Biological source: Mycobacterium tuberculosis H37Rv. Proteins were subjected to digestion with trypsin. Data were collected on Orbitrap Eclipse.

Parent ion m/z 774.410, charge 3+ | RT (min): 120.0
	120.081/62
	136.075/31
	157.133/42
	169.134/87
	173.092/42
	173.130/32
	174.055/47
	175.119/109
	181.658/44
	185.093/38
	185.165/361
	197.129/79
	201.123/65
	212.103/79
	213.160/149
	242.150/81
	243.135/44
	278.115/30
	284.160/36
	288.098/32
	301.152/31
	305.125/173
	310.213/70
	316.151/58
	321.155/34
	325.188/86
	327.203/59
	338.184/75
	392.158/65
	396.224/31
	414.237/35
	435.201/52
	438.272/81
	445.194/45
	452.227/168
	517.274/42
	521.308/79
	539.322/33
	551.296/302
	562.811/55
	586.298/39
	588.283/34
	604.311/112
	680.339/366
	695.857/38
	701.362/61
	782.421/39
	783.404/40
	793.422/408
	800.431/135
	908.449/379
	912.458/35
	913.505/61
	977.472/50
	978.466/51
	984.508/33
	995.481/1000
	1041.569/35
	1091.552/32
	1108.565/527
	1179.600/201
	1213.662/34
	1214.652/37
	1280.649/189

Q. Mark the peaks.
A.
175.119 → y1 +R
338.184 → y2 +Y
452.227 → y3 +N
551.296 → y4 +V
680.339 → y5 +E
793.422 → y6 +L
908.449 → y7 +D
995.481 → y8 +S
1108.565 → y9 +I
1179.600 → y10 +A
1280.649 → y11 +T
213.160 → b2 +LV
327.203 → b3 +N
517.274 → b4 +W[Trp->Kynurenin]
604.311 → b5 +S
701.362 → b6 +P
800.431 → b7 +V
1041.569 → b9 +LQ
1213.662 → b11 +TA
321.155 → y2-17
435.201 → y3-17
977.472 → y8-18
695.857 → y12-18^2
586.298 → b5-18
782.421 → b7-18
783.404 → b7-17
185.165 → a2
169.134 → int. PV-28
173.092 → int. TA
173.130 → int. IS-28
185.093 → int. SP
197.129 → int. PV
201.123 → int. IS
242.150 → int. LQ
243.135 → int. LE
278.115 → int. W[Trp->Kynurenin]S
284.160 → int. SPV
301.152 → int. QTA
305.125 → int. NW[Trp->Kynurenin]
310.213 → int. PVL
316.151 → int. ISD
392.158 → int. NW[Trp->Kynurenin]S
414.237 → int. LQTA
438.272 → int. PVLQ
445.194 → int. SDLE
539.322 → int. PVLQT
136.075 → Imm-Y
978.466 → y8-18 M+1

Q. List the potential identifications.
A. {"LVNW[Trp->Kynurenin]SPVLQTAISDLEVNYR": "strong"}

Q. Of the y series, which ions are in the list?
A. y1, y2, y3, y4, y5, y6, y7, y8, y9, y10 and y11.

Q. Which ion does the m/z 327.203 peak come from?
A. Assignment for m/z 327.203: b3, i.e. the first 3 residues (LVN), charge 1+.

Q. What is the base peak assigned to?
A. Ion y8 is the peak at m/z 995.481: the last 8 residues (SDLEVNYR), charge 1+.

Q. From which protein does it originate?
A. Valine--tRNA ligase (valS, P9WFS9), residues 182 to 201.